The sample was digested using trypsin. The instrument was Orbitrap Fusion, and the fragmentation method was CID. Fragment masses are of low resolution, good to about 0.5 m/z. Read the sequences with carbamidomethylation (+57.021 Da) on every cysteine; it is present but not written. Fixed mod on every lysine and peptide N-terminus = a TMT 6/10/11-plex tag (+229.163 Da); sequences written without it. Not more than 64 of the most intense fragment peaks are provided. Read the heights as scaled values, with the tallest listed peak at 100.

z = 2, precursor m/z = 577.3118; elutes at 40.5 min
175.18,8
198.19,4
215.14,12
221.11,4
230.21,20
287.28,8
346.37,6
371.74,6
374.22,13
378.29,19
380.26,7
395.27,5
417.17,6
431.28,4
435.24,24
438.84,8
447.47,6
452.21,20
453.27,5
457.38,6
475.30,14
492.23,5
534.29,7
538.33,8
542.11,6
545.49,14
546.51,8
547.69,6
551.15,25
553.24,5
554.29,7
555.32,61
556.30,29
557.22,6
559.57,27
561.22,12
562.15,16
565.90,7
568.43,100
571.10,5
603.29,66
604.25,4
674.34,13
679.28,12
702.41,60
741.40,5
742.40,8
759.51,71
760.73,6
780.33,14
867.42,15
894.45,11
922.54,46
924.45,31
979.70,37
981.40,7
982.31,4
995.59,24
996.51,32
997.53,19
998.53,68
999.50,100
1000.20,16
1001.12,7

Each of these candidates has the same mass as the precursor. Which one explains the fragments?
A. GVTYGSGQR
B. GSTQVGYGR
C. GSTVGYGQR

B fits best. The b and y ions that match come to 5 for A, 15 for B and 8 for C.

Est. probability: 0.99
Fragment annotation:
y1 +R 175.18
y3 +YG 395.27
y4 +G 452.21
y5 +V 551.15
y6 +Q 679.28
y7 +T 780.33
y8 +S 867.42
b1 +G 287.28
b2 +S 374.22
b3 +T 475.30
b4 +Q 603.29
b5 +V 702.41
b6 +G 759.51
b7 +Y 922.54
y2-17 215.14
y4-17 435.24
y5-17 534.29
b3-18 457.38
b6-18 741.40
b6-17 742.40
a2 346.37
a7 894.45
precursor-18^2 568.43
y4 isotope 453.27
b4 isotope 604.25